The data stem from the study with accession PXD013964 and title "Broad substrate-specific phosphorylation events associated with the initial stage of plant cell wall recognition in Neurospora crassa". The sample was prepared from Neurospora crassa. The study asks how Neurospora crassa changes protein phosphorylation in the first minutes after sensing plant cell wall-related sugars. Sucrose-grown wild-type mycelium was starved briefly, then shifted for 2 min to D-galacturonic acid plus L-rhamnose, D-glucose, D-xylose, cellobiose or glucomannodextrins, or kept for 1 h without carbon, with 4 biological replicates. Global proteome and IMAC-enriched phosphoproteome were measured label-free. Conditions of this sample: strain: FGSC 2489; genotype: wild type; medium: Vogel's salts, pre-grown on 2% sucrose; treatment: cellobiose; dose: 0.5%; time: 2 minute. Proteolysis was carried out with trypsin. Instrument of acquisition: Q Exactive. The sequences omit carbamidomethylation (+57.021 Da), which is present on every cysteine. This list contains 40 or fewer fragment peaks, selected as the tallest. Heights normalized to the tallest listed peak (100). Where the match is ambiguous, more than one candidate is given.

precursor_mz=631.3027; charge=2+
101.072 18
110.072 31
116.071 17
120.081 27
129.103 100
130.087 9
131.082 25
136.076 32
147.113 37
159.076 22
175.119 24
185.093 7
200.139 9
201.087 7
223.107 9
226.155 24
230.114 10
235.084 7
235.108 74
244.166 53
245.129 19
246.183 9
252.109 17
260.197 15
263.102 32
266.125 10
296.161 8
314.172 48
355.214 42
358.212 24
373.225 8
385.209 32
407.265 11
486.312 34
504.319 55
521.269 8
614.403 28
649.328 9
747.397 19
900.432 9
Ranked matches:
#1 DFVNHQYNPK, probability 99%
Elemental formula: C57H80N16O17; Error: +1.7 ppm; Protein's organism: Neurospora crassa; Observed mass: 1260.591 Da
Fragment annotation: 101.072 Imm-Q, 110.072 Imm-H, 120.081 Imm-F, 129.103 y1-H2O, 130.087 y1-NH3, 136.076 Imm-Y, 147.113 y1, 226.155 y2-H2O, 235.108 a2, 244.166 y2, 263.102 b2, 358.212 y3, 521.269 y4, 649.328 y5, 900.432 y7